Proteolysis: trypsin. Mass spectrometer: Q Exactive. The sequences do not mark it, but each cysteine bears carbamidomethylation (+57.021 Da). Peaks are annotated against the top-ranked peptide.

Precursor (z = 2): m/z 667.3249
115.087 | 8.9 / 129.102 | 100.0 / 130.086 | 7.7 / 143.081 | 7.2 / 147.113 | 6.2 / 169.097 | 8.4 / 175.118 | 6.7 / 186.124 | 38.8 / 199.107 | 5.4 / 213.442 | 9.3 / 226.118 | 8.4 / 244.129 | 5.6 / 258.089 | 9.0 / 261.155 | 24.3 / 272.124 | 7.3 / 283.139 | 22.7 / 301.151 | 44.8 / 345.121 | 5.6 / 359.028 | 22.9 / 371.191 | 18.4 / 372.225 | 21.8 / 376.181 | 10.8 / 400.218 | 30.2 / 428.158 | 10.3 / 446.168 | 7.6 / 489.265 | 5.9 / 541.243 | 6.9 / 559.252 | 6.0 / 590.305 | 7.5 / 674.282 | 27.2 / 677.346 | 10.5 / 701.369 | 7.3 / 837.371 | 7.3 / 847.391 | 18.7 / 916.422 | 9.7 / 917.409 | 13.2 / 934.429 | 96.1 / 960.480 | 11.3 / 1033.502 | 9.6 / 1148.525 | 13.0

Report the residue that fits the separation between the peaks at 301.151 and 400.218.
The two peaks differ by 99.067; this matches valine (V), residue mass 99.068.

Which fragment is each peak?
{"129.102": "y1-18", "130.086": "y1-17", "147.113": "y1", "169.097": "b2-17", "186.124": "b2", "244.129": "y2-17", "258.089": "PC internal", "261.155": "y2", "283.139": "b3-18", "301.151": "b3", "345.121": "PCS internal", "372.225": "a4", "376.181": "y3", "400.218": "b4", "446.168": "PCST internal", "489.265": "y4", "559.252": "PCSTI internal", "674.282": "PCSTID internal", "677.346": "y6", "837.371": "y7", "916.422": "y8-18", "917.409": "y8-17", "934.429": "y8", "1033.502": "y9", "1148.525": "y10"}

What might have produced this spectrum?
- GKDVPCSTIDNK (confidence 0.99)